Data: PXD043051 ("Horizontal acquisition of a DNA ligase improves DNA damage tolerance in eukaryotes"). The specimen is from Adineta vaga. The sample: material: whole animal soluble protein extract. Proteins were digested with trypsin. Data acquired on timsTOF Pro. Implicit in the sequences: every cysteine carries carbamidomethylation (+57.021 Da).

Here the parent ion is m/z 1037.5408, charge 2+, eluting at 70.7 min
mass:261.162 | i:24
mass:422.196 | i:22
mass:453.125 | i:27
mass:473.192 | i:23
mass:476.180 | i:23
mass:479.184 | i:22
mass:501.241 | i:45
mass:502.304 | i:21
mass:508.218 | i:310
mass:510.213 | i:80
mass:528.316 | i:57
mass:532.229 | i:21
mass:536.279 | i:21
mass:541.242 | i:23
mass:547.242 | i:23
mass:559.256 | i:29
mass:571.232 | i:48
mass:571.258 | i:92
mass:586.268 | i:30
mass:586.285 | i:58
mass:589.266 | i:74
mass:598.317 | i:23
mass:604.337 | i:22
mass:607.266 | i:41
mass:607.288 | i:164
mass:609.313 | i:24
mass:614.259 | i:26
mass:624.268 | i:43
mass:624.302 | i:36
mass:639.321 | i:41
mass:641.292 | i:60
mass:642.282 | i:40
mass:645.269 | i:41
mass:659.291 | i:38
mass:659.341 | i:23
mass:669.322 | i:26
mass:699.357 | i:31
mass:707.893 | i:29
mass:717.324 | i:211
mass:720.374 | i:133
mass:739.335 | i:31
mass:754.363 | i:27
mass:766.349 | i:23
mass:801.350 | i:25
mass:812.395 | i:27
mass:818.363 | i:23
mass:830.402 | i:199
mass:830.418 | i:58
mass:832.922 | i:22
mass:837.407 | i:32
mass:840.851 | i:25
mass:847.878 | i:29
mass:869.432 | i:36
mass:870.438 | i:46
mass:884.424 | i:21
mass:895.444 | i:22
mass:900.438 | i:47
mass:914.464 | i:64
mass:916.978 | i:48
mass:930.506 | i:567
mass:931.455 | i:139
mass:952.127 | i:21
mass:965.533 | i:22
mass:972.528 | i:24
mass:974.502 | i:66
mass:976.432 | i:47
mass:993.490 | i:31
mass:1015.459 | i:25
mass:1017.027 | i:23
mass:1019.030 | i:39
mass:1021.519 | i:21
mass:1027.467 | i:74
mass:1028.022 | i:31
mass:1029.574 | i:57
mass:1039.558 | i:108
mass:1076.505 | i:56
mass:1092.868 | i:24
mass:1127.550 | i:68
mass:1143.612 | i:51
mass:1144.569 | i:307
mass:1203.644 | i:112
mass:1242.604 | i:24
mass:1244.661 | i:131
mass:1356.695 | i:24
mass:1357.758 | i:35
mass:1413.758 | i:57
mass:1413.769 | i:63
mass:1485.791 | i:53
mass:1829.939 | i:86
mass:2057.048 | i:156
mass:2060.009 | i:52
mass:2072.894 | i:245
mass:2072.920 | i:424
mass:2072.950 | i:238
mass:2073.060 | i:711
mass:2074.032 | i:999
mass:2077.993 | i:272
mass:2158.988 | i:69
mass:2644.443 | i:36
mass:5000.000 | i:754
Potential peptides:
1) MIQSEQLTNVPLLVSCNK (prob. 0.99)
Modified residues: only the fixed ones
Chemical formula: C88H152N24O29S2
Precursor error: +3.5 ppm
Bond coverage: 10 of 17
Order not fixed by the main ion series: M1-I2, Q3-E5, P11-L12, S15-K18
Explained peaks: 508.218 y4 | 607.288 y5 +V | 720.374 y6 +L | 930.506 y8 +PL | 1029.574 y9 +V | 1143.612 y10 +N | 1244.661 y11 +T | 1357.758 y12 +L | 1485.791 y13 +Q | 1829.939 y16 +QSE | 589.266 b5 | 717.324 b6 +Q | 830.402 b7 +L | 931.455 b8 +T | 1144.569 b10 +NV | 571.258 b5-H2O | 812.395 b7-H2O | 1127.550 b10-NH3